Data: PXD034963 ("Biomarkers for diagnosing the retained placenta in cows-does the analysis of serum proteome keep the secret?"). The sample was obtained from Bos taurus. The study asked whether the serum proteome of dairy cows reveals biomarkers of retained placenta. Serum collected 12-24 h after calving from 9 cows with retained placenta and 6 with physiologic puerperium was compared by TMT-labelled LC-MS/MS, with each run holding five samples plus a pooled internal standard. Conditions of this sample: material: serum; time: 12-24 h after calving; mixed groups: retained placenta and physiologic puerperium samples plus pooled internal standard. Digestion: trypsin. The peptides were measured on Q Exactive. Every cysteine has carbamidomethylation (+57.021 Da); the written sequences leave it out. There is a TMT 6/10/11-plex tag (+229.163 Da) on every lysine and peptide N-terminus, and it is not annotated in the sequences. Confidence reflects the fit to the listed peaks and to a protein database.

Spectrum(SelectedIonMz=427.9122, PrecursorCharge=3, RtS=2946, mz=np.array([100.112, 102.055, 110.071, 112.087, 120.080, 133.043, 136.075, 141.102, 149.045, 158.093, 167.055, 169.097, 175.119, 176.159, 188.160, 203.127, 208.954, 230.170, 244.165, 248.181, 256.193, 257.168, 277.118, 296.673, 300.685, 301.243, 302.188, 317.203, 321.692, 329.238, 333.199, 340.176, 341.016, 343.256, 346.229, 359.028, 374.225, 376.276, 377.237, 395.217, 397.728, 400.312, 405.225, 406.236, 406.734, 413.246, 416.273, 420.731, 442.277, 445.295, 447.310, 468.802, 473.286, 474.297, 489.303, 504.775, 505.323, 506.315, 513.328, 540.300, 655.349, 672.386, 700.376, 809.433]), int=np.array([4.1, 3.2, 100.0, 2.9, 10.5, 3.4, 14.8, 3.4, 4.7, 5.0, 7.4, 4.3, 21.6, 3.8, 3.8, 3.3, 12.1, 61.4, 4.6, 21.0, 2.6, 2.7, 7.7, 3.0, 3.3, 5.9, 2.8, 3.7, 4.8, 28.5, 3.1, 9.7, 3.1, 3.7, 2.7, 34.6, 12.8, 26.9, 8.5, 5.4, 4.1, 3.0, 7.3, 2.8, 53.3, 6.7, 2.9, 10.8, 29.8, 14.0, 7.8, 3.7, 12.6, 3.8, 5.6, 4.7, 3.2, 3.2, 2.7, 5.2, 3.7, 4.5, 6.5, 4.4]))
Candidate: SGVHT[Dehydrated]FPAVR
Assignment confidence: strong, 85%
Next best: nothing close
Modifications: dehydration on T5
Elemental formula: C56[13C]4H93N16[15N]O14
Calculated mass: 1280.7192 Da
Mass error: -3.5 ppm
Share of listed intensity explained: 47%
Precursor neutral mass: 1280.715 Da
What each peak is: 175.12 y1, 442.28 y4, 672.39 y6, 809.43 y7, 405.23 y7 2+, 317.20 b1, 374.23 b2, 473.29 b3, 420.73 b6 2+, 504.78 b8 2+, 158.09 y1-NH3, 655.35 y6-NH3, 296.67 b4-H2O 2+, 346.23 a2, 445.30 a3, 110.07 imm. H, 112.09 imm. R-NH3, 120.08 imm. F, 230.17 whole tag